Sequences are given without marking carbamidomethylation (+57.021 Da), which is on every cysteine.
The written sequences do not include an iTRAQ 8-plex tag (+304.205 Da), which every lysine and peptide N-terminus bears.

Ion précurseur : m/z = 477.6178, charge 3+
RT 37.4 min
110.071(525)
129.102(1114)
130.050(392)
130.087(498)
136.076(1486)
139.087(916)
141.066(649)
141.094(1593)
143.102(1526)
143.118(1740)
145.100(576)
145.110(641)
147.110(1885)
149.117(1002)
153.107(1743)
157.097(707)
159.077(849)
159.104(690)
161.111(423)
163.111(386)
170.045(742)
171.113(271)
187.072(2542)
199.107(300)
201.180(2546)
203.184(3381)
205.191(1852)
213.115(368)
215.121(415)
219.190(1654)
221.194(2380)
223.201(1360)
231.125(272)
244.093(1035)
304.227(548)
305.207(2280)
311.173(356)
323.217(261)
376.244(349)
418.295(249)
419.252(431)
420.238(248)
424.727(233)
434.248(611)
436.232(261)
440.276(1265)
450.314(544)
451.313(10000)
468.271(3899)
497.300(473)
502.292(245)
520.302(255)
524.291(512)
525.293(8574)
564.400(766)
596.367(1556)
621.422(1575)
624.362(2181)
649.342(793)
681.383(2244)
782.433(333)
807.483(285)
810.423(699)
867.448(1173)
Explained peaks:
int GV-CO: 129.102
imm Y: 136.076
int GL-CO: 143.118
int GV: 157.097
int GE-CO: 159.077
int GL: 171.113
int GE: 187.072
int GEG: 244.093
a1+: 440.276
y1+: 451.313
b1+: 468.271
a2+: 497.300
b2+: 525.293
y2+: 564.400
a3+: 596.367
y3+: 621.422
b3+: 624.362
b4+: 681.383
a5+: 782.433
y5+: 807.483
b5+: 810.423
b6+: 867.448
Top hit: YGVGEGLK
Reliability: 0.99
Also possible: n/a
Chemical formula: C51[13C]14H107N15[15N]2O18
Calculated mass: 1429.8390 Da
Bond coverage: 7 of 7

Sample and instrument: The sample was taken from Sus scrofa domesticus. Sample conditions: run type: fraction series; strain: Duroc x Landrace x Large White crossbred; material: longissimus dorsi skeletal muscle; multiplexed diets: control (1.31% lysine), lysine deficiency (0.83% lysine), lysine rescue, pooled reference; fraction: 12. The peptides result from digestion with trypsin. Setup: Orbitrap Fusion, HCD.